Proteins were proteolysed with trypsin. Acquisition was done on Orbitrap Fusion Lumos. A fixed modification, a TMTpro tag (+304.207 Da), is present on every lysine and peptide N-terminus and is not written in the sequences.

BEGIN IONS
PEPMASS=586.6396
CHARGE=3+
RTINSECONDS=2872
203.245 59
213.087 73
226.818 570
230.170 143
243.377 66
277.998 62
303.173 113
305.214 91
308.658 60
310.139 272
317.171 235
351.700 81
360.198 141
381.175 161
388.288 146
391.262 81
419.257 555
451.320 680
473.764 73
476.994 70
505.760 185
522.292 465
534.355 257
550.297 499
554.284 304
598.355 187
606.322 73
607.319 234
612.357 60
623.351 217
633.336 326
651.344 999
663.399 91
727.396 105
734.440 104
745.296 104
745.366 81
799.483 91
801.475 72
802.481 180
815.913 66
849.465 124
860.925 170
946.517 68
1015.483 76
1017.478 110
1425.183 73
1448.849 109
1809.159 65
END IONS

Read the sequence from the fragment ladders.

From precursor m/z 586.6396 and charge 3+, the neutral mass comes to 1756.897 Da.

y fragments, read from the C-terminus, starting with one water and one proton (19.018):
y1 451.320: +432.302 = K(+304.21)
y2 598.355: +147.035 = M(+15.99)
y3 727.396: +129.041 = E
Last y ion to MH+: 1030.51 = unidentified residues

Reading the b ions from the N-terminus, with a proton (1.007) as the start:
b1 419.257: +418.250 = N with the terminal +304.21
b2 550.297: +131.040 = M
b3 651.344: +101.047 = T

Between the cleavages of b 651.344 and y 727.396, by the precursor mass: 380.17 = unidentified residues

Putting the steps together: NMT(380.17 Da)EM(+15.99)K. This is not a full sequence.

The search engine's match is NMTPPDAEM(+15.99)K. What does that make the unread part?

380.17 Da is PPDA, whose residues add up to 380.170.
The peptide's calculated mass is 1756.898 Da.

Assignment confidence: confident, 99%
Fragment ions: 451.32 = y1+ +K | 598.36 = y2+ +M(+15.99) | 727.40 = y3+ +E | 505.76 = y6++ +PDA | 554.28 = y7++ +P | 419.26 = b1+ +N | 550.30 = b2+ +M | 651.34 = b3+ +T | 534.36 = y2-CH4SO+ | 663.40 = y3-CH4SO+ | 734.44 = y4-CH4SO+ | 849.47 = y5-CH4SO+ | 946.52 = y6-CH4SO+ | 473.76 = y6-CH4SO++ | 633.34 = b3-H2O+ | 391.26 = a1+ | 623.35 = a3+ | 213.09 = int(PD) | 310.14 = int(PPD) | 381.18 = int(PPDA) | 305.21 = cleaved tag